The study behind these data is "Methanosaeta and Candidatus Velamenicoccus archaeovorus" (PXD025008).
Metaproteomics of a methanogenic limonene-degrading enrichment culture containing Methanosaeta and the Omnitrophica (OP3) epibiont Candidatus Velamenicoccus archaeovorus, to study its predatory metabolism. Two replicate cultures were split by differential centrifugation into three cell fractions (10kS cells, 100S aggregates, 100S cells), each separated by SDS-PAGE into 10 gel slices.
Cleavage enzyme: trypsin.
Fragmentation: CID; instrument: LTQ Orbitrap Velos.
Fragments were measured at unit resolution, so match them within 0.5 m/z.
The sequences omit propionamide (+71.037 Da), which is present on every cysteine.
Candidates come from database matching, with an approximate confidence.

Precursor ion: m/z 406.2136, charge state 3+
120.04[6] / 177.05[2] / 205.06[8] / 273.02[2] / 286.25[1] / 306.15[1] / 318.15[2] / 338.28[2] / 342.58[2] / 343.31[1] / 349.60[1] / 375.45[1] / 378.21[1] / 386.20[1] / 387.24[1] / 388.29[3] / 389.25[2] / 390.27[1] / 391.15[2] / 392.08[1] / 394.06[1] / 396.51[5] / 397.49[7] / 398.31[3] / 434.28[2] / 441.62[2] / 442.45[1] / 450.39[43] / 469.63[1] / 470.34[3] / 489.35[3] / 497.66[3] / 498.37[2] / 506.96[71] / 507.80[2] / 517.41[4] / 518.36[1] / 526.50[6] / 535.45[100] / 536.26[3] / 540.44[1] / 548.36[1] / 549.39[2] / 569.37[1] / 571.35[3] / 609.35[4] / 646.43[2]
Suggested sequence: FGLSQLHQMR (firm)
Formula: C53H85N17O14S | Precursor error: +0.6 ppm | Explained intensity: 73% | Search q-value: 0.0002 | Observed mass: 1215.619 Da
Annotated peaks: 177.05: a(2), 205.06: b(2), 318.15: b(3), 434.28: y(3), 450.39: y(7)^2+, 506.96: y(8)^2+, 535.45: y(9)^2+, 571.35: y(4)